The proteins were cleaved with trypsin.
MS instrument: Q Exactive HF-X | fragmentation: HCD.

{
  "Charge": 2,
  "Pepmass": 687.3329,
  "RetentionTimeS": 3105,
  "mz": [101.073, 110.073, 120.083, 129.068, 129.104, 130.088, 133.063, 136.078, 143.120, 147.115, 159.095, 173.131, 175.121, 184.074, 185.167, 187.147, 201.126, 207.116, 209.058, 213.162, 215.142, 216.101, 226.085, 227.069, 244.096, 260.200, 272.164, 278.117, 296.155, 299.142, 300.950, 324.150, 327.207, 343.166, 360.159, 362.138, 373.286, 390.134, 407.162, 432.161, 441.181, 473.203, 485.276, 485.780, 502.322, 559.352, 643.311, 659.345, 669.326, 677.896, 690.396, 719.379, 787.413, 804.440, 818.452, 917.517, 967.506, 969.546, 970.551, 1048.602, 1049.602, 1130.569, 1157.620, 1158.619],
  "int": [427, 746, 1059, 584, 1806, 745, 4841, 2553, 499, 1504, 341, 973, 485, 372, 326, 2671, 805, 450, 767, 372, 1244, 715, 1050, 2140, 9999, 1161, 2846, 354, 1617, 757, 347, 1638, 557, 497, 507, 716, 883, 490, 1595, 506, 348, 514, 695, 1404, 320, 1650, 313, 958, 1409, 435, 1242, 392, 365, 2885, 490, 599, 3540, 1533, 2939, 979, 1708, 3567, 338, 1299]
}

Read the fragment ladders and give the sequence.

The precursor sits at m/z 687.3329 with charge 2+, so the neutral mass is 1372.651 Da.

y-ion ladder, read starting at the C-terminus, from H2O plus a proton (19.018):
y1 147.115: +128.097 = K
y2 260.200: +113.085 = L/I
y3 373.286: +113.086 = L/I
y 559.352: +186.066 = perhaps W, or A + D, or E + G (order unknown)
y 690.396: +131.044 = M
y 804.440: +114.044 = N
y 967.506: +163.066 = Y
y 1130.569: +163.063 = Y
MH+ exceeds the last y ion by 243.09, corresponding to perhaps D + Q, or E + N, or G + W (order unknown)

For the b series, read from the N-terminus and start from a proton (1.007):
b2 244.096: +243.089 = perhaps D + Q, or E + N, or G + W (order unknown)
b3 407.162: +163.066 = Y

From these steps alone: [gap 243.089]YYNM[gap 186.066]LLK. I and L are not distinguished.

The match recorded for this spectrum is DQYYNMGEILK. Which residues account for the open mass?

The gap of 243.089 is DQ, calculated 243.086.
The gap of 186.066 is GE, calculated 186.064.
Whole peptide: calculated 1372.633 Da, measured 1372.651.

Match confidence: very high, 99%
Annotation:
101.073 → Q immonium
129.104 → y1-H2O
130.088 → y1-NH3
136.078 → Y immonium
147.115 → y1
216.101 → a2
226.085 → b2-H2O
227.069 → b2-NH3
244.096 → b2
260.200 → y2
278.117 → internal YN
373.286 → y3
390.134 → b3-NH3
407.162 → b3
432.161 → internal NMGE
441.181 → internal YYN
559.352 → y5
690.396 → y6
787.413 → y7-NH3
804.440 → y7
967.506 → y8
1130.569 → y9